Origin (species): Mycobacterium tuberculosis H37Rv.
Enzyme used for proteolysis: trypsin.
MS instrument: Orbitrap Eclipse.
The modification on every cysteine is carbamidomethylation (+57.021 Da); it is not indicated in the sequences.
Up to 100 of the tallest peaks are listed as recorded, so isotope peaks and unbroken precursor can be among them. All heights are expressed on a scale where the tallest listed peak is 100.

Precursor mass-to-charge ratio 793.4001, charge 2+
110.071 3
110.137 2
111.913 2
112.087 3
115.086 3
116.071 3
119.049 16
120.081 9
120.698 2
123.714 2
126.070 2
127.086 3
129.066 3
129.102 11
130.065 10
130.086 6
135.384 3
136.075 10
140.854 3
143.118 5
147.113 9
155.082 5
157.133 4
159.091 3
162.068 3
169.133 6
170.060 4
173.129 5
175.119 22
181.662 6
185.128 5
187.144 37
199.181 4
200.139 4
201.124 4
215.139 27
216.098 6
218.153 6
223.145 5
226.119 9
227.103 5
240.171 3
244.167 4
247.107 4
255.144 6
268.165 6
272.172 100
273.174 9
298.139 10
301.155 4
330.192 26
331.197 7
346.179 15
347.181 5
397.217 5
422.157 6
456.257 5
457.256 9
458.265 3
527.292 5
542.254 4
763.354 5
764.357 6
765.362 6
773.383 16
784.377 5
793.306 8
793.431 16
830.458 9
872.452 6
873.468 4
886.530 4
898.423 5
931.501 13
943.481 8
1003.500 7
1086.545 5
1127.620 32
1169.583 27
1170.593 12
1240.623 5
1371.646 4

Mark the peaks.
175.119: y1 +R | 272.172: y2 +P | 773.383: y7 | 872.452: y8 +V | 943.481: y9 +A | 1169.583: y11 +PE | 1240.623: y12 +A | 1371.646: y13 +M | 215.139: b2 +TI | 346.179: b3 +M | 255.144: y2-NH3 | 187.144: a2 | 784.377: precursor-H2O(2+) | 173.129: internal SL-CO | 201.124: internal SL | 227.103: internal PE | 298.139: internal APE | 112.087: immonium R-NH3 | 273.174: y2 M+1 | 347.181: b3 M+1 | 1170.593: y11 M+1

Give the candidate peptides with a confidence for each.
TIMAPEAVGESLDPR
Posterior probability: 0.99

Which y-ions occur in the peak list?
y1, y2, y7, y8, y9, y11, y12 and y13.